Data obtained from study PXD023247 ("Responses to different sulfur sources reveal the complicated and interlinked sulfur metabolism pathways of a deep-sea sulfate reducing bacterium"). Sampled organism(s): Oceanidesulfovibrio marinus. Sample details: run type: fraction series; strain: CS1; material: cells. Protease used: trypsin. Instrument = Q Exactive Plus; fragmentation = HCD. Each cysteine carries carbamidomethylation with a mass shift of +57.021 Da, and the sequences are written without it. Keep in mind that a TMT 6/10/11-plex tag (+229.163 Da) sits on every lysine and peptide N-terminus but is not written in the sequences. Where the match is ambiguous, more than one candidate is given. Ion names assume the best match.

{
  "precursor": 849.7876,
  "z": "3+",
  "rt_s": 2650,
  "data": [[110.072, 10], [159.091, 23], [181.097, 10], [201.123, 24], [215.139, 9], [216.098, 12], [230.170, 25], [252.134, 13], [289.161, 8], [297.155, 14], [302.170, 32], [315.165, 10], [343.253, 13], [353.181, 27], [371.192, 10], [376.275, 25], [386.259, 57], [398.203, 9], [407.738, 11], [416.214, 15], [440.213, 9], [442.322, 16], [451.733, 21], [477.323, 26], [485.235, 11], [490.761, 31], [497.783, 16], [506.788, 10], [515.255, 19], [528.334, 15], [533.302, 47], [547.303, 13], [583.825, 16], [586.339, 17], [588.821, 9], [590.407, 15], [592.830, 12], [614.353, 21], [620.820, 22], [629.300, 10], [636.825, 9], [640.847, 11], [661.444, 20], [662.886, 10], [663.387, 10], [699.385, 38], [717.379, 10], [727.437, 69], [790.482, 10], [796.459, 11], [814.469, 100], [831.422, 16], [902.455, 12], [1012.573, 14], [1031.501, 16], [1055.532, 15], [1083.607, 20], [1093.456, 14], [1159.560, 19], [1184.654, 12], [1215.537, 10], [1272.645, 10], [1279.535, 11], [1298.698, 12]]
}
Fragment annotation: {"110.072": "imm. H", "159.091": "imm. W", "230.170": "intact tag", "376.275": "y(1)", "477.323": "y(2)", "490.761": "b(6)^2+", "547.303": "b(7)^2+", "590.407": "y(3)", "620.820": "b(8)^2+", "661.444": "y(4)", "790.482": "y(5)"}
Sequences that fit:
  AWQLHDIM[+15.9949]FQNQEALTK 99%
Mods: oxidation on M8 | Precursor error: +2.1 ppm | Share of listed intensity explained: 18% | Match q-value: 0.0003 | Order not fixed by the main ion series: A1-D6, F9-Q12